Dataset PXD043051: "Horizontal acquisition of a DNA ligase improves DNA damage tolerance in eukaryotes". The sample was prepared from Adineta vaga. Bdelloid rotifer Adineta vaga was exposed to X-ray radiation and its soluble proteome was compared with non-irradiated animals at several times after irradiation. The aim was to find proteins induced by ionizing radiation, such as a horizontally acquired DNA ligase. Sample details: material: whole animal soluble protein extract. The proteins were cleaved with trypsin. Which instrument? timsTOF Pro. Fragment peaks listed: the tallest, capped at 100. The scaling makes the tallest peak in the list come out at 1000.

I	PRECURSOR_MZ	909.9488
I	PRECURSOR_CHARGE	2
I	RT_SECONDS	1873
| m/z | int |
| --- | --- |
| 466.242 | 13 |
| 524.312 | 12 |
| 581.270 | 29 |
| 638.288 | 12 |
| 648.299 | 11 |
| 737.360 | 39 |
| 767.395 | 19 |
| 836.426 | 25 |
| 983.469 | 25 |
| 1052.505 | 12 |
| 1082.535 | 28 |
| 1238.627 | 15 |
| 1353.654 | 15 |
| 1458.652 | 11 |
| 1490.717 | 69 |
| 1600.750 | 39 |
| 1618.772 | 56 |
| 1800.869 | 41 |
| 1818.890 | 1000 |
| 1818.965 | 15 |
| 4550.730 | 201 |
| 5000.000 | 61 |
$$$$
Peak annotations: 524.312 [y_4] | 767.395 [y_6] | 983.469 [y_8] | 1082.535 [y_9] | 1238.627 [y_11] | 1353.654 [y_12] | 1490.717 [y_13] | 1618.772 [y_14] | 466.242 [b_4] | 581.270 [b_5] | 638.288 [b_6] | 737.360 [b_7] | 836.426 [b_8] | 1052.505 [b_10] | 648.299 [b_12 2+] | 1458.652 [b_13] | 1600.750 [y_14-H2O] | 1818.890 [precursor]
ID: TVQHDGVVTDNEYLTK [0.99]
Elemental formula: C78H123N21O29
Matched intensity: 82%
Bond coverage: 10 of 15
Precursor neutral mass: 1817.883 Da